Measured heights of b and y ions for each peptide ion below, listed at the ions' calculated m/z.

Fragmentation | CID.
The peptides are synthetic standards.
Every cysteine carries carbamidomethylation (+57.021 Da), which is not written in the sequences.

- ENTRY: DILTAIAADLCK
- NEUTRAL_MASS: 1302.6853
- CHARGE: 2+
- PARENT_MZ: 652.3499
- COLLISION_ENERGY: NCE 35
Peak m/z | int | label
:-: | :-: | :-:
229.118 | 0.11 | b2
307.143 | 0.11 | y2
342.202 | 0.12 | b3
420.228 | 0.13 | y3
443.250 | 0.16 | b4
481.752 | 0.02 | y9^2+
514.287 | 0.27 | b5
535.254 | 0.89 | y4
538.294 | 0.23 | y10^2+
594.836 | 0.01 | y11^2+
606.292 | 0.98 | y5
627.371 | 0.63 | b6
677.329 | 1.00 | y6
698.408 | 0.53 | b7
769.445 | 0.63 | b8
790.413 | 0.88 | y7
861.450 | 0.43 | y8
884.472 | 0.11 | b9
962.498 | 0.44 | y9
997.556 | 0.15 | b10
1075.582 | 0.20 | y10
1157.587 | 0.23 | b11

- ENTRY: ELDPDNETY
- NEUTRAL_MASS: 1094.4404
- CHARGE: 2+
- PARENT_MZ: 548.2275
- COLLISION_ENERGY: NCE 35
Peak m/z | int | label
:-: | :-: | :-:
182.081 | 0.54 | y1
243.134 | 0.01 | b2
283.129 | 0.21 | y2
358.161 | 0.13 | b3
412.171 | 0.07 | y3
526.214 | 0.06 | y4
570.241 | 0.04 | b5
684.284 | 0.12 | b6
738.294 | 0.37 | y6
813.326 | 0.29 | b7
853.321 | 0.03 | y7
914.374 | 1.00 | b8

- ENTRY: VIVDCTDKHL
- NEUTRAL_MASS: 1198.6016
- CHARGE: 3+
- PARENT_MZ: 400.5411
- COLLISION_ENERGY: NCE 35
Peak m/z | int | label
:-: | :-: | :-:
213.160 | 0.09 | b2
387.184 | 0.02 | y6^2+
444.698 | 0.03 | y7^2+
494.232 | 1.00 | y8^2+
550.774 | 0.08 | y9^2+

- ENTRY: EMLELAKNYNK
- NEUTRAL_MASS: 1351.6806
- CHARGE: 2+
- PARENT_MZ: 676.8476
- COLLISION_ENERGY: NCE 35
Peak m/z | int | label
:-: | :-: | :-:
261.156 | 0.42 | y2
333.682 | 0.02 | y5^2+
369.201 | 0.04 | y6^2+
374.174 | 0.20 | b3
408.220 | 0.20 | b7^2+
424.219 | 0.52 | y3
425.743 | 0.23 | y7^2+
465.242 | 0.02 | b8^2+
490.264 | 0.10 | y8^2+
503.217 | 0.23 | b4
538.262 | 0.20 | y4
546.773 | 0.44 | b9^2+
603.795 | 0.30 | b10^2+
612.326 | 0.40 | y10^2+
616.301 | 0.27 | b5
666.357 | 0.52 | y5
687.338 | 0.09 | b6
737.394 | 1.00 | y6
815.433 | 0.08 | b7
850.478 | 0.80 | y7
929.476 | 0.38 | b8
979.521 | 0.64 | y8
1092.539 | 0.47 | b9
1206.582 | 0.31 | b10
1223.645 | 0.03 | y10